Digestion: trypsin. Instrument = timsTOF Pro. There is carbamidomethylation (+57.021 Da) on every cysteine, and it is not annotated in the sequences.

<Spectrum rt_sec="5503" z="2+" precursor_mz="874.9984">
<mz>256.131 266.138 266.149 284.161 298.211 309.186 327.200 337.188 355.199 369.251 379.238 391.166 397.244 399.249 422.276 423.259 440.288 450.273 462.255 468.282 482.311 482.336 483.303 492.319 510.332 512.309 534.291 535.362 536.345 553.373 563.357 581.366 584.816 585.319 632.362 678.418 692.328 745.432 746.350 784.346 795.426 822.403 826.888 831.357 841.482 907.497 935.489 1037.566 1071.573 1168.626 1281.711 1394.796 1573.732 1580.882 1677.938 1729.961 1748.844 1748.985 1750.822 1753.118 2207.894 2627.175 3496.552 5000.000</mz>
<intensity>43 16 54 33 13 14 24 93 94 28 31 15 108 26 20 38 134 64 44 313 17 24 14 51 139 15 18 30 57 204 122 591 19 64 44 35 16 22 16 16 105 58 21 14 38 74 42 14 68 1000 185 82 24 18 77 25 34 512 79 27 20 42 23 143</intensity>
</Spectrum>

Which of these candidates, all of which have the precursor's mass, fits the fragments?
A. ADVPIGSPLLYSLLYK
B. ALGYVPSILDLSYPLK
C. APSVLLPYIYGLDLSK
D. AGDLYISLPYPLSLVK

The answer is C, APSVLLPYIYGLDLSK. Matched ions (b and y): 3 for A, 1 for B, 16 for C and 1 for D.

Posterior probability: 99%
Peak annotations: 1168.626 [y_10]; 581.366 [b_6]; 1748.985 [prec]; 468.282 [b_5]; 553.373 [a_6]; 1281.711 [y_11]; 510.332 [int PSVLL]; 440.288 [a_5]; 563.357 [b_6-H2O]; 397.244 [int PSVL]; 795.426 [y_7]; 355.199 [b_4]; 337.188 [b_4-H2O]; 1394.796 [y_12]; 1677.938 [y_15]; 1071.573 [y_9]; 450.273 [b_5-H2O]; 266.149 [int PSV-H2O]; 632.362 [y_6]; 462.255 [y_4]; 256.131 [b_3]; 841.482 [b_8]; 678.418 [b_7]; 284.161 [int PSV]; 584.816 [y_10++]; 1580.882 [y_14]